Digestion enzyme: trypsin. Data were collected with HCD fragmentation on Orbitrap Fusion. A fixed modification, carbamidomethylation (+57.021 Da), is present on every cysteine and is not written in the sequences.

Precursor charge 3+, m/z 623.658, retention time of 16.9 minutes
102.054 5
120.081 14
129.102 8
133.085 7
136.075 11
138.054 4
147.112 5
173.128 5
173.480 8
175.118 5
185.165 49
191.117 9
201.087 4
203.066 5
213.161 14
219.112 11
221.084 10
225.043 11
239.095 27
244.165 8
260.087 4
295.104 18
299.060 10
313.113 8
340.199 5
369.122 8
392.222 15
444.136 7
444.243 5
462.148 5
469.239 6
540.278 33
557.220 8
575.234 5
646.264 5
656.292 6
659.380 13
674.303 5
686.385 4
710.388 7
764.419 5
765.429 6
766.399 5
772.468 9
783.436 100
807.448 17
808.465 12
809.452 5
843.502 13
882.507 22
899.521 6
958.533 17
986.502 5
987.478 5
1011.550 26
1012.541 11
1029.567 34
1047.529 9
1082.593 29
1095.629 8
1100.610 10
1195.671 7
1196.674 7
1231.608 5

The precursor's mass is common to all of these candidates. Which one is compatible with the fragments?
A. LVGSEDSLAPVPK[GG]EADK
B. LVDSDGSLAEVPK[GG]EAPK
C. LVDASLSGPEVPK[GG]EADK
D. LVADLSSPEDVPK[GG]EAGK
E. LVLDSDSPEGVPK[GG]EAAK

Candidate B. Totals of matched b and y ions: 2 for A, 13 for B, 3 for C, 4 for D and 2 for E.

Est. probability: 0.98
Peak labels:
783.436: y6
185.165: a2
540.278: internal PK[GG]EA
1082.593: y9
1011.550: y8
882.507: y7
392.222: y6^2
213.161: b2
244.165: y2
129.102: y1-H2O
1196.674: y10 13C
1195.671: y10
469.239: internal PK[GG]E
656.292: b7-H2O
765.429: y6-H2O
203.066: internal DS
102.054: imm(E)
147.112: y1
674.303: b7
987.478: b10
444.243: y4
340.199: internal PK[GG]
686.385: y5
260.087: internal SDG
201.087: internal AE